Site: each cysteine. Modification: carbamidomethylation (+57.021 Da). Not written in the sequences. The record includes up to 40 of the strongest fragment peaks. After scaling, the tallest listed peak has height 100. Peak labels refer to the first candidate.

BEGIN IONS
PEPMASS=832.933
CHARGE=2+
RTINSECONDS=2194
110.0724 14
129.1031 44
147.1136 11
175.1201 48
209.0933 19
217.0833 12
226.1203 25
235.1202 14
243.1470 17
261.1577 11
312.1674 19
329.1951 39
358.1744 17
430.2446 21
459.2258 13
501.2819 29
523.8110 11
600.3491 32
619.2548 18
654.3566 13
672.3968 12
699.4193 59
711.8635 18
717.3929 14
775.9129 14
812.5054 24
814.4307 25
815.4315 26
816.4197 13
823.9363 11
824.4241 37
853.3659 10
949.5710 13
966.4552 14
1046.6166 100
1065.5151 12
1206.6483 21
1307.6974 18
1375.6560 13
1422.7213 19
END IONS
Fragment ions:
y1+ +R	175.1201
y3+ +PG	329.1951
y4+ +T	430.2446
y5+ +A	501.2819
y6+ +V	600.3491
y7+ +V	699.4193
y8+ +I	812.5054
y9+ +H	949.5710
y10+ +P	1046.6166
y10++	523.8110
y11+ +C	1206.6483
y12+ +T	1307.6974
y12++	654.3566
y13+ +D	1422.7213
y13++	711.8635
y14++ +K	775.9129
b2+ +NK	243.1470
b3+ +D	358.1744
b4+ +T	459.2258
b5+ +C	619.2548
b7+ +PH	853.3659
b8+ +I	966.4552
b9+ +V	1065.5151
y3-NH3+	312.1674
b2-NH3+	226.1203
parent-H2O++	823.9363
parent-NH3++	824.4241
internal DT	217.0833
internal PH	235.1202
immonium H	110.0724
ID: NKDTCPHIVVATPGR
Match probability: 99%
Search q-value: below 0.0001 | Precursor neutral mass: 1663.851 Da | Order not fixed by the main ion series: P13-G14

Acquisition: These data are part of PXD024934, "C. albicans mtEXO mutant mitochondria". Biological source: Candida albicans. Recorded for this sample: material: isolated mitochondria; extract: FASP trypsin digest. Cleaved with trypsin. Instrument used: LTQ Orbitrap Elite. Fragmentation used: HCD.